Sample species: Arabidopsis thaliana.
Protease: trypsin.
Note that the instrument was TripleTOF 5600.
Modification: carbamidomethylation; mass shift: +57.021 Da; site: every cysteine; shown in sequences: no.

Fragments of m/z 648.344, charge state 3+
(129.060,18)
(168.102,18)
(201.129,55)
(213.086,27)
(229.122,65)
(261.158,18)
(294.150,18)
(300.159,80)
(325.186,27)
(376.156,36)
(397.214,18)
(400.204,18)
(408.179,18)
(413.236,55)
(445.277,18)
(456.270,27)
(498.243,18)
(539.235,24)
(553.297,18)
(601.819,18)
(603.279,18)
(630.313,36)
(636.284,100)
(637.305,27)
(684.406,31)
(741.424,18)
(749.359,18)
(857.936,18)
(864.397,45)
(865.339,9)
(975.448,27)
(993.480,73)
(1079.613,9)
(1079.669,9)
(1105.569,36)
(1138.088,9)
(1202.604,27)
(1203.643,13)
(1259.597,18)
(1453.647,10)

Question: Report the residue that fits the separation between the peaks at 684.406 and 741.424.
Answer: Measured gap 57.018 versus residue mass 57.021: a match to glycine (G).

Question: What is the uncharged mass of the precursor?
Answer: 1942.010 Da, which is the difference m/z − 1.00728 multiplied by 3.

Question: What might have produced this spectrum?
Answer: DIAISAIGPIQDLPDYNK (prob. 0.99)

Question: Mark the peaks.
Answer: {"261.158": "y2+ +NK", "539.235": "y4+ +DY", "864.397": "y7+ +DLP", "1105.569": "y9+ +IQ", "1202.604": "y10+ +P", "601.819": "y10++", "630.313": "y11++ +G", "229.122": "b2+ +DI", "300.159": "b3+ +A", "413.236": "b4+ +I", "684.406": "b7+ +SAI", "741.424": "b8+ +G", "1079.613": "b11+ +PIQ", "975.448": "y8-NH3+", "553.297": "b6-H2O+"}

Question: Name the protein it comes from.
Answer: Probable mitochondrial-processing peptidase subunit beta, mitochondrial (MPPbeta, Q42290), residues 504 to 521; it is shared, with other genes numbering 1.

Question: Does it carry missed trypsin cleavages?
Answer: No missed cleavages.